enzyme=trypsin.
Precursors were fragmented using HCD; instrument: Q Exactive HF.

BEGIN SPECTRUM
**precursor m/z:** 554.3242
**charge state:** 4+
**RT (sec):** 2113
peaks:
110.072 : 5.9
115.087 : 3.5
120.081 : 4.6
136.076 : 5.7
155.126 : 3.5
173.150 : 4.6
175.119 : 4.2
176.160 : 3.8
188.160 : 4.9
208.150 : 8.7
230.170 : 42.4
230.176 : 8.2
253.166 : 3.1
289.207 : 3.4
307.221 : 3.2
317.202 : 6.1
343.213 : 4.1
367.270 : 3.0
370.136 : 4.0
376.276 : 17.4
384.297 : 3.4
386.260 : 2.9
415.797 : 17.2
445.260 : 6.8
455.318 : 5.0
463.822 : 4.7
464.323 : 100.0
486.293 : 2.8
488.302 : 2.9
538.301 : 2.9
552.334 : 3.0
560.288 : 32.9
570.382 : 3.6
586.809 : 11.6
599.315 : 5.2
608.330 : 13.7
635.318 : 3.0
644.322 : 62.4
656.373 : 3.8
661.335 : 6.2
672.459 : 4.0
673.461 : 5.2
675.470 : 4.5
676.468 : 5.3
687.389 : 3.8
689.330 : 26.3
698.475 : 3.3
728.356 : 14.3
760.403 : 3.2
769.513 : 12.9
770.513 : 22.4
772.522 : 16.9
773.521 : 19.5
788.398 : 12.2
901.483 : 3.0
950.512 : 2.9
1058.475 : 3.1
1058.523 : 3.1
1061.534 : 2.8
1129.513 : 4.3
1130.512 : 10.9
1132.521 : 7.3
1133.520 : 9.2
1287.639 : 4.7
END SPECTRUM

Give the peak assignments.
{"y(1) +K(+229.16)": 376.276, "y(2)^2+ +K(+229.16)": 367.270, "y(3)^2+ +P": 415.797, "y(4)^2+ +P": 464.323, "y(10)^3+": 552.334, "b(1) +(+229.16)-S": 317.202, "b(2) +Q": 445.260, "b(3) +D": 560.288, "b(4) +E": 689.330, "b(5) +V": 788.398, "b(6) +L": 901.483, "b(8)^2+ +RD": 586.809, "b(9) +D": 1287.639, "b(9)^2+": 644.322, "b(9)-H2O^2+": 635.318, "a(1)": 289.207, "a(4)": 661.335, "a(5)": 760.403, "int PK(+229.16)": 455.318, "whole tag": 230.170}

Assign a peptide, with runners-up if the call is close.
(+229.16)-SQDEVLRDDPPK(+229.16)K(+229.16)
Posterior probability: 0.99
Close rivals: none close

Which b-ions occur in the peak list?
b1, b2, b3, b4, b5, b6, b8 and b9.